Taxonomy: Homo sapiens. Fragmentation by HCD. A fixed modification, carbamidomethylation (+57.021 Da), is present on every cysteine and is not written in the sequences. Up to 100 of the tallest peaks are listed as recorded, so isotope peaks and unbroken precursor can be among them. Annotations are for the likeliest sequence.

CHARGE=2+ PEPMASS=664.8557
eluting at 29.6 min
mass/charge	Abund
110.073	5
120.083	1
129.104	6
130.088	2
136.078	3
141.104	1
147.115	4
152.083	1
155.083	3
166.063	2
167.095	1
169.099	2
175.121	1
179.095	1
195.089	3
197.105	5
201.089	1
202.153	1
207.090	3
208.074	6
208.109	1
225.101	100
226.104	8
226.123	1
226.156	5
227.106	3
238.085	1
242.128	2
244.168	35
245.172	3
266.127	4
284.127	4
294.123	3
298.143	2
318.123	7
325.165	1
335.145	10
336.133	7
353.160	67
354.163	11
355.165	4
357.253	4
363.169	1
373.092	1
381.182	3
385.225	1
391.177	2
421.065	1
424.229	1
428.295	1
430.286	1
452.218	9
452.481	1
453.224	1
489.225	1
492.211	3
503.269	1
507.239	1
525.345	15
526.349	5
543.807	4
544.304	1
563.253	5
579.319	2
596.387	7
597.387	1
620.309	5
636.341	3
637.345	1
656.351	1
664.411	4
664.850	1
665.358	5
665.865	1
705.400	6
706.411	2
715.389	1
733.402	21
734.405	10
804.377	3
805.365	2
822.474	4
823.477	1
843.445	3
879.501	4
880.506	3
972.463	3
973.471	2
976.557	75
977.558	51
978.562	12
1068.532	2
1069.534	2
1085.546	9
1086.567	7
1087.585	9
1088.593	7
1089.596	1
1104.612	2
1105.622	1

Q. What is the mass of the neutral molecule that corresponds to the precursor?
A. The expression (m/z − 1.00728) × 2 evaluates to 1327.697 Da.

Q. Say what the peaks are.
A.
147.12 → y(1) +K
244.17 → y(2) +P
357.25 → y(3) +L
428.30 → y(4) +A
525.35 → y(5) +P
596.39 → y(6) +A
822.47 → y(8) +PE
879.50 → y(9) +G
976.56 → y(10) +P
1104.61 → y(11) +Q
225.10 → b(2) +SH
353.16 → b(3) +Q
507.24 → b(5) +PG
804.38 → b(8) +PEA
972.46 → b(10) +PA
1085.55 → b(11) +L
129.10 → y(1)-18
130.09 → y(1)-17
226.16 → y(2)-18
1087.59 → y(11)-17
543.81 → y(11)-18^2+
207.09 → b(2)-18
335.15 → b(3)-18
336.13 → b(3)-17
489.23 → b(5)-18
1068.53 → b(11)-17
197.11 → a(2)
325.17 → a(3)
656.35 → prec-17^2+
141.10 → internal AP-28
155.08 → internal PG
169.10 → internal AP
201.09 → internal EA
226.12 → internal QP
227.11 → internal PE
266.13 → internal HQ
284.13 → internal GPE
298.14 → internal PEA
355.17 → internal GPEA
381.18 → internal PGPE
452.22 → internal PGPEA
579.32 → internal PEAPAL
110.07 → imm(H)
226.10 → b(2) isotope
245.17 → y(2) isotope
354.16 → b(3) isotope
453.22 → internal PGPEA isotope
526.35 → y(5) isotope
544.30 → y(11)-18^2+ isotope
597.39 → y(6) isotope
823.48 → y(8) isotope
880.51 → y(9) isotope
973.47 → b(10) isotope
977.56 → y(10) isotope
978.56 → y(10) 2nd isotope
1069.53 → b(11)-17 isotope
1088.59 → y(11)-17 isotope
1089.60 → y(11)-17 2nd isotope
1105.62 → y(11) isotope

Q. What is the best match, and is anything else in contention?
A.
* SHQPGPEAPALPK: 99%

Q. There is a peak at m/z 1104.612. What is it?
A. m/z 1104.612 is labelled y(11), which refers to the last 11 residues (QPGPEAPALPK), charge 1+.

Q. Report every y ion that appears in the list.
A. y1, y2, y3, y4, y5, y6, y8, y9, y10 and y11.